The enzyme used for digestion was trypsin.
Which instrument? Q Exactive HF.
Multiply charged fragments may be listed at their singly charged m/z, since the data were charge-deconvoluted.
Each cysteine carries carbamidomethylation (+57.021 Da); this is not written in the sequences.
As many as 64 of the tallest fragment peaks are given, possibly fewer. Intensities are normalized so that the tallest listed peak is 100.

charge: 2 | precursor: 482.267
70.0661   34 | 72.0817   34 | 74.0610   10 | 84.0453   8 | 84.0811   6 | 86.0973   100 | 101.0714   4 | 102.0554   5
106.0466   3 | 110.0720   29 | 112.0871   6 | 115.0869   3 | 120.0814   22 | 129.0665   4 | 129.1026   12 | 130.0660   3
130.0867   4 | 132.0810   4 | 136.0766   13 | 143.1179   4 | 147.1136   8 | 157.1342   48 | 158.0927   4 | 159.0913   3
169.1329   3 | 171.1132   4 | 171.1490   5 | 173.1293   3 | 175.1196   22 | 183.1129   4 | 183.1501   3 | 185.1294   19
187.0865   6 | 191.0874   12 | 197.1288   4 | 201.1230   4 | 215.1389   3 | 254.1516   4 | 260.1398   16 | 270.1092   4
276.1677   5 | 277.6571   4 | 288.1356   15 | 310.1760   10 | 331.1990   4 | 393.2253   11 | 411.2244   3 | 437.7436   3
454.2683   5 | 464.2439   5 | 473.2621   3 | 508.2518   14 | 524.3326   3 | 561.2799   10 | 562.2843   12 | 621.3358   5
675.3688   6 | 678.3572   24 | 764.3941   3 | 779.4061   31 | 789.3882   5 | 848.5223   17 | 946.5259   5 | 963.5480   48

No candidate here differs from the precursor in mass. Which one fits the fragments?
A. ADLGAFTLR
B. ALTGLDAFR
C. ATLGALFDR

Choice B (ALTGLDAFR). Totals of matched b and y ions: 1 for A, 7 for B and 3 for C.

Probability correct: 0.99
Fragment annotation: imm(T) at 74.0610 | imm(L/I) at 86.0973 | imm(R-NH3) at 112.0871 | imm(F) at 120.0814 | int(GL-CO) at 143.1179 | a2 at 157.1342 | y1-NH3 at 158.0927 | int(GL) at 171.1132 | y1 at 175.1196 | b2 at 185.1294 | int(LT-H2O) at 197.1288 | int(LT) at 215.1389 | y3 at 393.2253 | y8-H2O^2 at 437.7436 | precursor-H2O^2 at 473.2621 | y4 at 508.2518 | y5 at 621.3358 | y6 at 678.3572 | y7 at 779.4061